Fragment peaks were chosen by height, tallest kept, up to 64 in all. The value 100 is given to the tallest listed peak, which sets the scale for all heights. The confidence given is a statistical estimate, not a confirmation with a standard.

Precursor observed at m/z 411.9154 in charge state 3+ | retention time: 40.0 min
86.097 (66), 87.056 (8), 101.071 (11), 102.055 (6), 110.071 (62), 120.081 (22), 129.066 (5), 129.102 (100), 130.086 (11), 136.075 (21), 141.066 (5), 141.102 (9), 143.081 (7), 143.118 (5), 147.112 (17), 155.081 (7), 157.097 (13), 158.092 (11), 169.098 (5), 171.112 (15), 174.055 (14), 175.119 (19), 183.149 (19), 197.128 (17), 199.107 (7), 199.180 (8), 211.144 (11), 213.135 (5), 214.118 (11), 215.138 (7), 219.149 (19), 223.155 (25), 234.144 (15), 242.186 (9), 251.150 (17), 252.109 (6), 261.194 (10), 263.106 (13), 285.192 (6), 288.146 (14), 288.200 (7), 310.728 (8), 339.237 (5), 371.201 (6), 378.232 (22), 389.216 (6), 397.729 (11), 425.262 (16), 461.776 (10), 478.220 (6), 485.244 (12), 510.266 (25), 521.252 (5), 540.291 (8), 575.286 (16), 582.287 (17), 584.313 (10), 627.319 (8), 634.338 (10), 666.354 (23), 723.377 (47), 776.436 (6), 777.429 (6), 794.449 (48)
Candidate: TPLKPLVNHSK
Confidence: confident, 99%
Modified residues: none
Molecular formula: C56H96N16O15
Calculated monoisotopic mass: 1232.7241 Da
Intensity explained: 44%
Cleavages seen: 9 of 10
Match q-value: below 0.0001
Species: Saccharomyces cerevisiae
Precursor neutral mass: 1232.724 Da
Order taken from the database: P5-L6
Ion assignments:
immonium L/I	86.097
immonium N	87.056
immonium H	110.071
y1-H2O	129.102
y1-NH3	130.086
y1	147.112
a2	171.112
b2	199.107
y2	234.144
internal PLK	339.237
y3	371.201
y10^3+	378.232
y7-NH3^2+	389.216
y7^2+	397.729
y8^2+	461.776
y4	485.244
y5	584.313
y7-H2O	776.436
y7-NH3	777.429
y7	794.449

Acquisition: Species: Saccharomyces cerevisiae. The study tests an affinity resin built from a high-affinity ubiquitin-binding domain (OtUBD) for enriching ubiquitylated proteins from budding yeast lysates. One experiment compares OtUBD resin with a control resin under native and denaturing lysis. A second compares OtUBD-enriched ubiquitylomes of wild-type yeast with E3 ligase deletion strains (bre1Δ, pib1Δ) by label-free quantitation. Cleaved with trypsin. Mass spectrometer: Q Exactive.